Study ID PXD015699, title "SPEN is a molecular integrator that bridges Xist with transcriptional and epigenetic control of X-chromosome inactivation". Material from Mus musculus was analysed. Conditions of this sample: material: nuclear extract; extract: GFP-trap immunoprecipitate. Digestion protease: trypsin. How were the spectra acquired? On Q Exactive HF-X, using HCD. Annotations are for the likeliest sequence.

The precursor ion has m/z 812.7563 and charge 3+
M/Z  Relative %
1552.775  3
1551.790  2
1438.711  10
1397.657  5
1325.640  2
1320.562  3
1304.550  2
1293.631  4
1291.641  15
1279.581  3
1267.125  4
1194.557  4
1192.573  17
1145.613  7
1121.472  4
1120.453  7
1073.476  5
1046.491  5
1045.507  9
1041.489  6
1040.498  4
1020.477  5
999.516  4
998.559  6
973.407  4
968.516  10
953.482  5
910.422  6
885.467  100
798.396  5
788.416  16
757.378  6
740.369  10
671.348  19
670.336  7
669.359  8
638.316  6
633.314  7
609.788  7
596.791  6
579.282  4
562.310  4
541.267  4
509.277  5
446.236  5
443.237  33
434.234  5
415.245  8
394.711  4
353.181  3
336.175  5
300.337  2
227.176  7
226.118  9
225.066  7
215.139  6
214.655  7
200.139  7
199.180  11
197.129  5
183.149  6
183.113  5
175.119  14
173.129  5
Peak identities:
mz,ion
199.180,a_2
227.176,b_2
394.711,y_7 2+
434.234,y_8-H2O 2+
443.237,y_8 2+
596.791,b_10 2+
638.316,int(PPEGKE)
788.416,y_7
885.467,y_8
998.559,y_9
1045.507,b_9
1145.613,y_10
1192.573,b_10
1291.641,b_11
1438.711,b_12
1551.790,b_13
Call: LLEEEKSTDFVFIPPEGKETK [0.90]
Elemental formula: C111H174N24O37
Matched intensity: 48%
Bonds covered: 7 of 20
Precursor neutral mass: 2435.247 Da
Residues whose order the peaks leave open: E3-D9, P15-K21